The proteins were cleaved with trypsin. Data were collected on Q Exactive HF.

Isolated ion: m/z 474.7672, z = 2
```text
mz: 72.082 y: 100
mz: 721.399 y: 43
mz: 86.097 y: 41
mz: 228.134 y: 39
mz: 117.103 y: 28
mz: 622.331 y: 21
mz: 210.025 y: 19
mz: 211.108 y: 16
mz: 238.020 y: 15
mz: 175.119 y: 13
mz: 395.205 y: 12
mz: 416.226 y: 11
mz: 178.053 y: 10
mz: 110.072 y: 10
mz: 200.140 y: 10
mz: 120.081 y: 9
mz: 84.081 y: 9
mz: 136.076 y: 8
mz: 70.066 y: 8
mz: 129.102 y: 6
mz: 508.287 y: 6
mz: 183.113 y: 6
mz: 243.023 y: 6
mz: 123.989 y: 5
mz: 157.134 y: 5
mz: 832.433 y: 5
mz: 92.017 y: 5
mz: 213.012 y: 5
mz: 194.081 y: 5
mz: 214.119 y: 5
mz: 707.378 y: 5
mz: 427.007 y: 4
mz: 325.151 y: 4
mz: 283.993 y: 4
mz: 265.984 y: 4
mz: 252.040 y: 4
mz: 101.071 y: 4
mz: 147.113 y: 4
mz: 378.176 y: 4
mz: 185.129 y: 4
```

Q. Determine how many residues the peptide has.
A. It contains 8 residues.

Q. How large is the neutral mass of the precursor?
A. 947.520 Da, the result of (m/z minus 1.00728) times 2.

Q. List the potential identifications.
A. VQVNLGYR 99%

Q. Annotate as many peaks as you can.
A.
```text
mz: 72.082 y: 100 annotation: imm V
mz: 721.399 y: 43 annotation: y6
mz: 86.097 y: 41 annotation: imm L/I
mz: 228.134 y: 39 annotation: b2
mz: 117.103 y: 28 annotation: ?
mz: 622.331 y: 21 annotation: y5
mz: 210.025 y: 19 annotation: ?
mz: 211.108 y: 16 annotation: b2-NH3
mz: 238.020 y: 15 annotation: ?
mz: 175.119 y: 13 annotation: y1
mz: 395.205 y: 12 annotation: y3
mz: 416.226 y: 11 annotation: ?
mz: 178.053 y: 10 annotation: ?
mz: 110.072 y: 10 annotation: ?
mz: 200.140 y: 10 annotation: a2
mz: 120.081 y: 9 annotation: ?
mz: 84.081 y: 9 annotation: ?
mz: 136.076 y: 8 annotation: imm Y
mz: 70.066 y: 8 annotation: ?
mz: 129.102 y: 6 annotation: ?
mz: 508.287 y: 6 annotation: y4
mz: 183.113 y: 6 annotation: ?
mz: 243.023 y: 6 annotation: ?
mz: 123.989 y: 5 annotation: ?
mz: 157.134 y: 5 annotation: ?
mz: 832.433 y: 5 annotation: y7-NH3
mz: 92.017 y: 5 annotation: ?
mz: 213.012 y: 5 annotation: ?
mz: 194.081 y: 5 annotation: ?
mz: 214.119 y: 5 annotation: int. VN
mz: 707.378 y: 5 annotation: ?
mz: 427.007 y: 4 annotation: ?
mz: 325.151 y: 4 annotation: ?
mz: 283.993 y: 4 annotation: ?
mz: 265.984 y: 4 annotation: ?
mz: 252.040 y: 4 annotation: ?
mz: 101.071 y: 4 annotation: imm Q
mz: 147.113 y: 4 annotation: ?
mz: 378.176 y: 4 annotation: y3-NH3
mz: 185.129 y: 4 annotation: ?
```